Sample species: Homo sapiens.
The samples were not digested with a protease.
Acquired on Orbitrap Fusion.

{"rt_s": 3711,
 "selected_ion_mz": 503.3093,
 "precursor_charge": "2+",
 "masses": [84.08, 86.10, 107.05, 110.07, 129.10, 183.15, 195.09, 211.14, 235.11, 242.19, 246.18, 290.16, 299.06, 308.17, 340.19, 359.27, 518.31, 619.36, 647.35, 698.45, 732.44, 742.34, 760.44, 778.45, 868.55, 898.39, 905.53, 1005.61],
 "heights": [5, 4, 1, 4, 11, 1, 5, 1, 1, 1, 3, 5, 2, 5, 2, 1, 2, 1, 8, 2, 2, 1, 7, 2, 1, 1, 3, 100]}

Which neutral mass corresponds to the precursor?
A neutral mass of 1004.604 Da follows from (m/z − 1.00728) × 2.

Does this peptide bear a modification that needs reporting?
No, none to report.

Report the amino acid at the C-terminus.
V, valine.

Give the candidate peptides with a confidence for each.
#1 HGLPIEIKV (confident, 99%)

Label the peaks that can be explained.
[(1005.61, "parent"), (647.35, "b6"), (760.44, "b7"), (290.16, "b3-H2O"), (308.17, "b3"), (195.09, "b2"), (84.08, "imm(K-NH3)"), (86.10, "imm(L/I)"), (110.07, "imm(H)"), (246.18, "y2"), (340.19, "PIE internal"), (732.44, "a7"), (698.45, "y6"), (518.31, "b5"), (619.36, "a6"), (868.55, "y8"), (359.27, "y3")]